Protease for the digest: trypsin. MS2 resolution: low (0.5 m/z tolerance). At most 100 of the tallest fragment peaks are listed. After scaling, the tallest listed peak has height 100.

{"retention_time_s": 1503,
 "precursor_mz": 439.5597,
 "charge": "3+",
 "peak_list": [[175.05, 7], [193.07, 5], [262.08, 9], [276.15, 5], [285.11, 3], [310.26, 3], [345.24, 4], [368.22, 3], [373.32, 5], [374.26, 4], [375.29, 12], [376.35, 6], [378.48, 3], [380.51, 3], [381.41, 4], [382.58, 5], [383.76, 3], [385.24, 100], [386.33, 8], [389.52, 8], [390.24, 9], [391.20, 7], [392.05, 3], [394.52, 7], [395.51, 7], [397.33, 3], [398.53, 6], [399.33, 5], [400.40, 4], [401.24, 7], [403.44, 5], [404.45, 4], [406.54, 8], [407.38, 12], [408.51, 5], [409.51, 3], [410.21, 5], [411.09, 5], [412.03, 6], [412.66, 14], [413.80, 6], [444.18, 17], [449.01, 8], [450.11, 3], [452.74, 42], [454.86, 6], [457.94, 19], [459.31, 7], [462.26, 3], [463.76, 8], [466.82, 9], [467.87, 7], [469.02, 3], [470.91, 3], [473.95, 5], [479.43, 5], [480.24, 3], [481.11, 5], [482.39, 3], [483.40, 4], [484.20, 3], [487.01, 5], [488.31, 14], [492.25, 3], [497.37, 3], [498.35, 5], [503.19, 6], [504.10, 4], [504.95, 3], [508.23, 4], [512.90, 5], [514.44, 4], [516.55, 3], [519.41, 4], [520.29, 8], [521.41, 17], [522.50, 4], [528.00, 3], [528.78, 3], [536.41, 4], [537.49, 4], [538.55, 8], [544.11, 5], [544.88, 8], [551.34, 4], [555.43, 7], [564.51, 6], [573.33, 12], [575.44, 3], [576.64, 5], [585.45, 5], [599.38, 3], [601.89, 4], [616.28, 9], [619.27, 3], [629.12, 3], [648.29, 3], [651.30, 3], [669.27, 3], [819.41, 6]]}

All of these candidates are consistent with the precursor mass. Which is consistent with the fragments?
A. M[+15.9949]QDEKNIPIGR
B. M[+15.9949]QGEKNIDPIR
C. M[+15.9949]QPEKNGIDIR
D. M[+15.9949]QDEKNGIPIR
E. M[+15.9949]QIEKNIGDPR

D, that is, M[+15.9949]QDEKNGIPIR. Matched b and y ions by option: 14 for A, 9 for B, 11 for C, 18 for D and 8 for E.

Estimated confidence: confident
Peak annotations: y3 (385.24), y4 (498.35), y5 (555.43), y8^2+ (463.76), y9^2+ (521.41), b2 (276.15), b4 (520.29), b5 (648.29), b7 (819.41), b8^2+ (466.82), b8-H2O^2+ (457.94), y3 isotope (386.33)